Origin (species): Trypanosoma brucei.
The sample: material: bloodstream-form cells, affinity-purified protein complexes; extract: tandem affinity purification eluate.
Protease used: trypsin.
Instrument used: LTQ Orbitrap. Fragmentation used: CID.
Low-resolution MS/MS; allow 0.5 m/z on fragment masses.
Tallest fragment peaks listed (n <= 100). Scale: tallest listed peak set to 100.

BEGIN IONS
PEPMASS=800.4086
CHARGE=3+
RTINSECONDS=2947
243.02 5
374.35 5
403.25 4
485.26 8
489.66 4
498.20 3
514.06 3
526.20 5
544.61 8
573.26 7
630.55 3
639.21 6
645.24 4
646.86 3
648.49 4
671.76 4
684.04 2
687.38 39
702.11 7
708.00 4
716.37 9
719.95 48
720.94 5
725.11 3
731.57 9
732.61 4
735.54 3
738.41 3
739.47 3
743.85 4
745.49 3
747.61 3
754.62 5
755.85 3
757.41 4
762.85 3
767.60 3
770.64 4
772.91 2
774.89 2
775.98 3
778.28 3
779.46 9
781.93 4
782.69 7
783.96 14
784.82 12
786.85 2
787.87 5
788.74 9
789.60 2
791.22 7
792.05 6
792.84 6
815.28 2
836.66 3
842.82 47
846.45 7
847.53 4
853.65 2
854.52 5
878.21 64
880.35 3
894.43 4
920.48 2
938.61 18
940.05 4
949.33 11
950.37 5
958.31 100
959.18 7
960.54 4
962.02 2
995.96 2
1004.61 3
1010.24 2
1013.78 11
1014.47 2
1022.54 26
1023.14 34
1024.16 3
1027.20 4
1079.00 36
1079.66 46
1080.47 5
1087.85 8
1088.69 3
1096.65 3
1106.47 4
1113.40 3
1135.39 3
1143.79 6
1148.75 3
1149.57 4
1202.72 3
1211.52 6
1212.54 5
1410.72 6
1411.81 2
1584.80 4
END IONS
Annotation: y3 at 374.35, b4 at 485.26, y9(2+) at 544.61, y11(2+) at 630.55, b5 at 645.24, b6 at 716.37, y19(3+) at 719.95, y6 at 731.57, y6 13C at 732.61, y14-H2O(2+) at 783.96, y15(2+) at 842.82, y7 at 846.45, y7 13C at 847.53, y16(2+) at 878.21, b8-H2O at 894.43, y17-H2O(2+) or y17-NH3(2+) at 949.33, y17(2+) at 958.31, b18(2+) or y18-H2O(2+) at 1013.78, y18(2+) at 1022.54, y19(2+) at 1079.00, y20(2+) at 1143.79, y10 at 1202.72, y14 at 1584.80
Proposed sequence: IELEC[+57.0215]AVPDLGDLKDLEDAKR
Match confidence: 0.99
Competing matches: none in contention
Mods: carbamidomethylation on C5
Theoretical neutral mass: 2398.2050 Da
Order not shown by the fragments: P8-L10, L13-K14, L16-D18, A19-R21